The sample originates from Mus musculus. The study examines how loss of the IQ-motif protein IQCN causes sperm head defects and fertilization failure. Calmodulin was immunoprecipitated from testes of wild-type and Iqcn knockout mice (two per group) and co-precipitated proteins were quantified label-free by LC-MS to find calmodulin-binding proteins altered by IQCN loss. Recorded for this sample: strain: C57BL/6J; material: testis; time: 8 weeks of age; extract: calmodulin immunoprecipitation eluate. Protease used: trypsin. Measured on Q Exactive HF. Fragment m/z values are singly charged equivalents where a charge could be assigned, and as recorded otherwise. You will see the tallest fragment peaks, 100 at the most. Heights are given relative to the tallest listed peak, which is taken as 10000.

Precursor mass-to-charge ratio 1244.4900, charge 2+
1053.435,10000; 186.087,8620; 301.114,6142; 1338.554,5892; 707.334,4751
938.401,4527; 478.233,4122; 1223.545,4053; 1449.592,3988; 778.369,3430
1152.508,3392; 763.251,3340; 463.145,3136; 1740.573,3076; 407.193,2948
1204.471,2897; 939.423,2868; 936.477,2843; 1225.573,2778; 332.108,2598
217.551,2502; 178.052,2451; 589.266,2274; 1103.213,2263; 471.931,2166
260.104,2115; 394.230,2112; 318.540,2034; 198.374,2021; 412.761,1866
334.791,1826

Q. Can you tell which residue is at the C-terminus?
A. Lysine (K)

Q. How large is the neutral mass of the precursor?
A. 2486.965 Da [(m/z − 1.00728) × 2].

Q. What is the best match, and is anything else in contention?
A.
1. NADMSEDMQQDAVDC[+57.0215]ATQAMEK | 99%

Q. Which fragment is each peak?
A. [(1053.44, "y9"), (186.09, "b2"), (301.11, "b3"), (1338.55, "y12"), (707.33, "y6"), (938.40, "y8"), (478.23, "y4"), (1223.55, "y11"), (1449.59, "y13-NH3"), (778.37, "y7"), (1152.51, "y10"), (763.25, "b7"), (463.15, "internal-DMSE"), (407.19, "y3"), (332.11, "internal-SED"), (589.27, "y5-NH3"), (260.10, "internal-MQ")]

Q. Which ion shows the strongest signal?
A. That's y9 at m/z 1053.435, in other words the last 9 residues (DCATQAMEK), charge 1+.

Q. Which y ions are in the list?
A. y3, y4, y6, y7, y8, y9, y10, y11 and y12.